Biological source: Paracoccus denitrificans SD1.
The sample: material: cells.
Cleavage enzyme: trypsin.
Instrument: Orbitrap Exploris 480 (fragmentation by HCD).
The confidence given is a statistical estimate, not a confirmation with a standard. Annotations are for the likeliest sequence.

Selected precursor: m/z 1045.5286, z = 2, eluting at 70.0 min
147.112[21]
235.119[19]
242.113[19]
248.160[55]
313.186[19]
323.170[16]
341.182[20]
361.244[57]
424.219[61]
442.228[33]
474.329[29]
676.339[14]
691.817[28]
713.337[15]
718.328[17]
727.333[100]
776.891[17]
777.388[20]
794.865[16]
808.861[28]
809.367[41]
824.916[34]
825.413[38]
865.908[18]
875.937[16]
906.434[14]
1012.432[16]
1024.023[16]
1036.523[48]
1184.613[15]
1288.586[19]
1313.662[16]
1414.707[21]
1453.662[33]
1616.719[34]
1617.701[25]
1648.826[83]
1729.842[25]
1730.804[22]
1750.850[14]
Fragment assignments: 147.112 y1 +K; 248.160 y2 +T; 361.244 y3 +L; 474.329 y4 +I; 1184.613 y10; 1313.662 y11 +E; 1414.707 y12 +T; 1648.826 y14 +PH; 824.916 y14++; 242.113 b3 +PGS; 341.182 b4 +V; 442.228 b5 +T; 676.339 b7 +PH; 777.388 b8 +T; 906.434 b9 +E; 691.817 b13++; 1453.662 b14 +A; 727.333 b14++; 1616.719 b15 +Y; 808.861 b15++; 323.170 b4-H2O; 424.219 b5-H2O; 718.328 b14-H2O++; 313.186 a4; 1036.523 prec-H2O++; 235.119 int. PH; 809.367 b15++ isotope; 825.413 y14++ isotope
Call: PGSVTPHTEFEAEAYILTK
Confidence: 99%
Alternative assignments: none
Mods: none
Error: +2.8 ppm
Matched intensity: 81%
Bond coverage: 12 of 18
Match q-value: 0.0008
Species: Paracoccus denitrificans
Precursor neutral mass: 2089.043 Da
Residues the ladder does not order: P1-S3, P6-H7, F10-E13